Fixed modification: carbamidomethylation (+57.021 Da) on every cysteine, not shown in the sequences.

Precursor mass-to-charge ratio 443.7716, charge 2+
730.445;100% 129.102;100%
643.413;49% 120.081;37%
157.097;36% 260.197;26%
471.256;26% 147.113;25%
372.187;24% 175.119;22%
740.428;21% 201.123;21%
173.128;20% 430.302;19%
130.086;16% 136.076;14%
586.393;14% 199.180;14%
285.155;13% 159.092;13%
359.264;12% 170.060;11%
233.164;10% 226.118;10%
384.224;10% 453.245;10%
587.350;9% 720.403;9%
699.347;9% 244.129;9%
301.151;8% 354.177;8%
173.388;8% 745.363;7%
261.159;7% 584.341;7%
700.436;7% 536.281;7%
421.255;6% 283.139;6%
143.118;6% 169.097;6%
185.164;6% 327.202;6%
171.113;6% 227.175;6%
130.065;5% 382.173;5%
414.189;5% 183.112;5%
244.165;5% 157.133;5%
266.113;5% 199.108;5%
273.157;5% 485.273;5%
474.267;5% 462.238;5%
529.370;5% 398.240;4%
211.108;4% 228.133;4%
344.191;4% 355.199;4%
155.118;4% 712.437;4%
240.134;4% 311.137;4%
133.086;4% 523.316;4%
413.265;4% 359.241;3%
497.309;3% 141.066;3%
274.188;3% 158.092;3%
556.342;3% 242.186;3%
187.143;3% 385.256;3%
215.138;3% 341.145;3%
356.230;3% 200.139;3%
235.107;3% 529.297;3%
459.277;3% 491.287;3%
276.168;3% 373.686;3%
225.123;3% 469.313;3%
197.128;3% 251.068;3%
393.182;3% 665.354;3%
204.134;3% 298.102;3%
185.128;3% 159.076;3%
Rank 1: (carb)-LSGGVAVIK (moderate) or (carb)-LSGGVAVLK (very weak)
The sequence fits with Ile and with Leu.
Annotated peaks (first sequence): 129.10: a1; 130.09: y1-NH3; 143.12: internal-VA-CO; 147.11: y1; 157.10: b1; 171.11: internal-VA; 226.12: b2-H2O; 228.13: internal-GVA; 242.19: y2-H2O; 244.13: b2; 260.20: y2; 273.16: a3; 283.14: b3-H2O; 285.16: internal-GGVA; 301.15: b3; 327.20: internal-GVAV; 359.26: y3; 430.30: y4; 529.37: y5; 586.39: y6; 643.41: y7; 712.44: y8-H2O; 730.45: y8; 740.43: b8

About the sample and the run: Recorded for this sample: organism: human gut microbiota; material: fecal microbes (stool). Proteins were subjected to digestion with trypsin. Fragmentation was carried out by HCD, with Orbitrap Fusion as the instrument.